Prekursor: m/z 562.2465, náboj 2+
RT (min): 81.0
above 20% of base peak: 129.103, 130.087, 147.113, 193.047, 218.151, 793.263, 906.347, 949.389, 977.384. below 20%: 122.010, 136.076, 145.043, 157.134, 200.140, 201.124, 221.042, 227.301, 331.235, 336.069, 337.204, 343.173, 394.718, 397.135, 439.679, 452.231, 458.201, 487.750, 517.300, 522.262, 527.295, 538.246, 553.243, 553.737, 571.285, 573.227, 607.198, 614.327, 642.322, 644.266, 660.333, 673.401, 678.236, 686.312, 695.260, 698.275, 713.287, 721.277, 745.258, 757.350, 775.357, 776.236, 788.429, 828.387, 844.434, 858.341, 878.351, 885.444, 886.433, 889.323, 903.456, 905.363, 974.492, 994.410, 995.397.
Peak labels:
| m/z | ion |
|---|---|
| 147.11 | y1 +K |
| 218.15 | y2 +A |
| 331.24 | y3 +L |
| 517.30 | y5 +AD |
| 673.40 | y6 +R |
| 337.20 | y6^2 |
| 788.43 | y7 +D |
| 394.72 | y7^2 |
| 903.46 | y8 +D |
| 452.23 | y8^2 |
| 974.49 | y9 +A |
| 487.75 | y9^2 |
| 221.04 | b2 +C(+45.99)A |
| 336.07 | b3 +D |
| 607.20 | b5 +DR |
| 678.24 | b6 +A |
| 793.26 | b7 +D |
| 397.14 | b7^2 |
| 906.35 | b8 +L |
| 977.38 | b9 +A |
| 129.10 | y1-18 |
| 130.09 | y1-17 |
| 200.14 | y2-18 |
| 201.12 | y2-17 |
| 885.44 | y8-18 |
| 886.43 | y8-17 |
| 776.24 | b7-17 |
| 889.32 | b8-17 |
| 122.01 | a1 |
| 193.05 | a2 |
| 878.35 | a8 |
| 949.39 | a9 |
| 553.24 | parent-18^2 |
| 553.74 | parent-17^2 |
| 343.17 | internal DRA |
| 458.20 | internal ADDR |
Top hit: C(+45.99)ADDRADLAK
P(correct): 99%
Mods: methylthio (MMTS) blocking on C1
Bond coverage: 9 of 9
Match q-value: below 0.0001
Observed mass: 1122.478 Da
Specificity: one end was not made by the enzyme

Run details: Sample from Arabidopsis thaliana. Recorded for this sample: strain: Col-0; material: seedlings, 7-day-old; extract: streptavidin pull-down of biotinylated proteins, on-bead trypsin digest. Peptides were generated by digestion with trypsin. Instrument: Orbitrap Exploris 480 (fragmentation by HCD).